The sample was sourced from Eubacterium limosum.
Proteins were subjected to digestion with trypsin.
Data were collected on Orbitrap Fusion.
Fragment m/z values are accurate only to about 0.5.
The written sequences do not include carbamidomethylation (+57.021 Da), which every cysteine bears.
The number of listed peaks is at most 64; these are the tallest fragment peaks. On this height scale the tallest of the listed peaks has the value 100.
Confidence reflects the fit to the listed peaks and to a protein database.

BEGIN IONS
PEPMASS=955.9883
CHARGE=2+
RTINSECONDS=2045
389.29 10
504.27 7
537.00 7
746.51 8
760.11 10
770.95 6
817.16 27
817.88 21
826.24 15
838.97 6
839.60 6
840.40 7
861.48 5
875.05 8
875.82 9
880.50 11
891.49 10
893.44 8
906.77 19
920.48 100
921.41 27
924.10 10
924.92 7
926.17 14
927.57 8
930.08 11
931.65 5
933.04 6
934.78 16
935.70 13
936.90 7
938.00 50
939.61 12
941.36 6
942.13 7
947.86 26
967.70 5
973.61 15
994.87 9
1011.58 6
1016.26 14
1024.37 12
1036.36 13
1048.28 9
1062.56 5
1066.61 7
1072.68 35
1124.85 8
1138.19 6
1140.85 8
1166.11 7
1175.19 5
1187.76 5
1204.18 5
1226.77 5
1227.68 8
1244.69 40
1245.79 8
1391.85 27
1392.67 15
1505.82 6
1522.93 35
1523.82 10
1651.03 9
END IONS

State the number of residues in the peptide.
It contains 16 residues.

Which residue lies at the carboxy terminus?
K (lysine).

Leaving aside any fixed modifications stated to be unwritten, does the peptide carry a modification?
No modifications to list.

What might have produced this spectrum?
FIQMFGDVVQEIDKNK [confident, 99%]

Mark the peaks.
504.27 is y4 | 746.51 is y6 +EI | 973.61 is y8 +VQ | 1072.68 is y9 +V | 537.00 is y9++ | 1187.76 is y10 +D | 1244.69 is y11 +G | 1391.85 is y12 +F | 1522.93 is y13 +M | 839.60 is b7 | 1226.77 is y11-H2O | 1227.68 is y11-NH3 | 920.48 is b8-H2O | 389.29 is y3 or b3 | 817.16 is y14-H2O++ or b14-H2O++ | 826.24 is y14++ or b14++ | 1651.03 is y14 or b14 | 947.86 is p-NH3++ | 921.41 is b8-H2O isotope | 1245.79 is y11 isotope | 1392.67 is y12 isotope | 1523.82 is y13 isotope

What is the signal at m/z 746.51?
The ion at m/z 746.51 is y6, corresponding to the last 6 residues (EIDKNK), charge 1+.